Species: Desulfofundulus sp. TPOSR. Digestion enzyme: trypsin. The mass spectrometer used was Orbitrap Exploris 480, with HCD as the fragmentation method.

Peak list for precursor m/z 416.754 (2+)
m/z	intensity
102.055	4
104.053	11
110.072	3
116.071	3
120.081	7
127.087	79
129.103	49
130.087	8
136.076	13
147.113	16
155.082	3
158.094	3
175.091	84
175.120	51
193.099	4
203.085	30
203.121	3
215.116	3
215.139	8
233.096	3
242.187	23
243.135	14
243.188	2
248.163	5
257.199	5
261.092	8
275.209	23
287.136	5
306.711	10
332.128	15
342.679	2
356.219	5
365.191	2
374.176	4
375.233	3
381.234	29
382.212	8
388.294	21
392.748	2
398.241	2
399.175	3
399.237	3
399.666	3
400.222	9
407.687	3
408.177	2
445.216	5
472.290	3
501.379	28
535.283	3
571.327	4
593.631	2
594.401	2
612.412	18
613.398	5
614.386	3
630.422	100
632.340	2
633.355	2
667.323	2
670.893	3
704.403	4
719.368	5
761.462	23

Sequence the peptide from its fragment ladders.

The precursor ion at m/z 416.754 carries charge 2+, so its neutral mass is 831.493 Da.

y ladder, starting at 19.018 for water plus a proton, read from the C-terminus:
y1 147.113: +128.095 = K
y2 275.209: +128.096 = K
y3 388.294: +113.085 = L/I
y4 501.379: +113.085 = L/I
y5 630.422: +129.043 = E
y6 761.462: +131.040 = M
Interval from the last y ion to the full peptide (MH+): 71.04 = A

Here is the b series, read from the N-terminus and starting from a proton (1.007):
b2 203.085: +202.078 = perhaps A + M, or C + V, or D + S, or T + T (order unknown)
b3 332.128: +129.043 = E
b4 445.216: +113.088 = L/I
Remaining mass between the last b ion and MH+ - H2O: 369.27 = an open gap

Answer: the peptide is AMEILKK, with calculated mass 831.489 Da. Telling L from I takes more than these masses.

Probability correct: 99%
Labelled peaks: 630.422 y5, 175.091 a2, 129.103 y1-H2O, 203.085 b2, 381.234 y6++, 501.379 y4, 275.209 y2, 761.462 y6, 242.187 int(LK), 388.294 y3, 612.412 y5-H2O, 147.113 y1, 332.128 b3, 243.135 int(EI), 104.053 immonium M, 306.711 y5-H2O++, 215.139 int(EI-CO), 261.092 int(ME), 130.087 y1-NH3, 257.199 y2-H2O, 613.398 y5-NH3, 356.219 int(EIL), 445.216 b4, 102.055 immonium E, 374.176 int(MEI), 233.096 int(ME-CO)